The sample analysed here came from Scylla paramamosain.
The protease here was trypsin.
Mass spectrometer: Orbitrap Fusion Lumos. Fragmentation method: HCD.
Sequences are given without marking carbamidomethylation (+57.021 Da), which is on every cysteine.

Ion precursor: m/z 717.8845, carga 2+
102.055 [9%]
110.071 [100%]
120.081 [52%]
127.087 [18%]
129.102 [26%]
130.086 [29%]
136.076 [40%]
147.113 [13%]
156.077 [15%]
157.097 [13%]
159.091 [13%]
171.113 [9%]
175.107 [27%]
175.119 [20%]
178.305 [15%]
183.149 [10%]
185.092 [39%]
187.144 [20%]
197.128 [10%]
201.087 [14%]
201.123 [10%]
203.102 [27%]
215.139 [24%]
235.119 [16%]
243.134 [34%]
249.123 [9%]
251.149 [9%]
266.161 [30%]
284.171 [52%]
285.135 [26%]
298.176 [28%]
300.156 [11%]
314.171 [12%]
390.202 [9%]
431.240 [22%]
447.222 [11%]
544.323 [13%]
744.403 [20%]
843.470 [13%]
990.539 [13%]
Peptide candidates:
- TTLEFVAELFHK, 99%
Calculated mass: 1433.7555 Da
Error: -0.7 ppm
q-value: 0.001
Protein's organism: Scylla paramamosain
Peptide ends: one end was not made by the enzyme
Order not shown by the fragments: L3-E4, A7-E8
Assignments:
102.055 [9%] [imm E]
110.071 [100%] [imm H]
120.081 [52%] [imm F]
127.087 [18%] [?]
129.102 [26%] [y1-H2O]
130.086 [29%] [y1-NH3]
136.076 [40%] [?]
147.113 [13%] [y1]
156.077 [15%] [?]
157.097 [13%] [?]
159.091 [13%] [?]
171.113 [9%] [internal-VA]
175.107 [27%] [a2]
175.119 [20%] [?]
178.305 [15%] [?]
183.149 [10%] [?]
185.092 [39%] [b2-H2O]
187.144 [20%] [internal-TL-CO]
197.128 [10%] [internal-TL-H2O]
201.087 [14%] [internal-AE]
201.123 [10%] [?]
203.102 [27%] [b2]
215.139 [24%] [internal-TL]
235.119 [16%] [?]
243.134 [34%] [internal-LE]
249.123 [9%] [?]
251.149 [9%] [?]
266.161 [30%] [y2-H2O]
284.171 [52%] [y2]
285.135 [26%] [internal-FH]
298.176 [28%] [b3-H2O]
300.156 [11%] [internal-VAE]
314.171 [12%] [internal-AEL]
390.202 [9%] [internal-LEF]
431.240 [22%] [y3]
447.222 [11%] [internal-EFVA]
544.323 [13%] [y4]
744.403 [20%] [y6]
843.470 [13%] [y7]
990.539 [13%] [y8]